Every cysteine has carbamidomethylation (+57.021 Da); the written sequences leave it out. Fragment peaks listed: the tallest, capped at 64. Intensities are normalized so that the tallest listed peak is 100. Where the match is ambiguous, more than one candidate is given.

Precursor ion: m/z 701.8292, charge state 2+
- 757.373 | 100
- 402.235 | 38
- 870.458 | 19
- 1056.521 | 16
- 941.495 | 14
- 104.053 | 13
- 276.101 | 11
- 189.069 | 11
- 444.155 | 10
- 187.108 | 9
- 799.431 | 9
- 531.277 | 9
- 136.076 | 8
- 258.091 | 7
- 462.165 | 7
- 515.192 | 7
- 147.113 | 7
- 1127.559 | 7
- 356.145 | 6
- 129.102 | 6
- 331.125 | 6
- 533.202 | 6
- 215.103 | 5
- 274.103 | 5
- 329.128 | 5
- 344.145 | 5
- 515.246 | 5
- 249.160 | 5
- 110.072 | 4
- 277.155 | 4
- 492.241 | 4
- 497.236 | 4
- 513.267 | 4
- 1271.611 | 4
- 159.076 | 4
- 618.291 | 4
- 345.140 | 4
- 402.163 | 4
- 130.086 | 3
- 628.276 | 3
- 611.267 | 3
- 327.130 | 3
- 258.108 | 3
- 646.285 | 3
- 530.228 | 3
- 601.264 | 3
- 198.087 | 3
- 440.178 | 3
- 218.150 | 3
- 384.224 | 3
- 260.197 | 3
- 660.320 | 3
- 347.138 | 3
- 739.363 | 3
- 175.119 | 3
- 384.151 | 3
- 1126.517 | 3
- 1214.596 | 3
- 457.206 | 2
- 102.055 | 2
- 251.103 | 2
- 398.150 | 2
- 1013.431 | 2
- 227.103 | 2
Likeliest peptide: MGSADALPEEPSAK
Estimated probability: 99%
PTMs: none
Formula: C58H95N15O23S
Theoretical neutral mass: 1401.6446 Da
Matched intensity: 78%
From protein: Ubiquitin carboxyl-terminal hydrolase 14 (USP14, P54578)
Measured neutral mass: 1401.644 Da
Order not fixed by the main ion series: P11-S12
Peak labels:
y1 +K: 147.113
y2 +A: 218.150
y4 +PS: 402.235
y5 +E: 531.277
y6 +E: 660.320
y7 +P: 757.373
y8 +L: 870.458
y9 +A: 941.495
y10 +D: 1056.521
y11 +A: 1127.559
y12 +S: 1214.596
y13 +G: 1271.611
b2 +MG: 189.069
b3 +S: 276.101
b4 +A: 347.138
b5 +D: 462.165
b6 +A: 533.202
b7 +L: 646.285
y1-H2O: 129.102
y1-NH3: 130.086
y4-H2O: 384.224
y5-H2O: 513.267
y7-H2O: 739.363
b3-H2O: 258.091
b4-H2O: 329.128
b5-H2O: 444.155
b6-H2O: 515.192
b7-H2O: 628.276
a7: 618.291
int(SA): 159.076
int(PE): 227.103
int(ADA): 258.108
int(SAD): 274.103
int(GSAD): 331.125
int(SADA): 345.140
int(PEE): 356.145
int(PEEPSA): 611.267
imm(E): 102.055
imm(M): 104.053

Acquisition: Sample species: Homo sapiens. Sample conditions: material: saliva; clinical group: healthy; fraction: 5. Fragmentation used: HCD.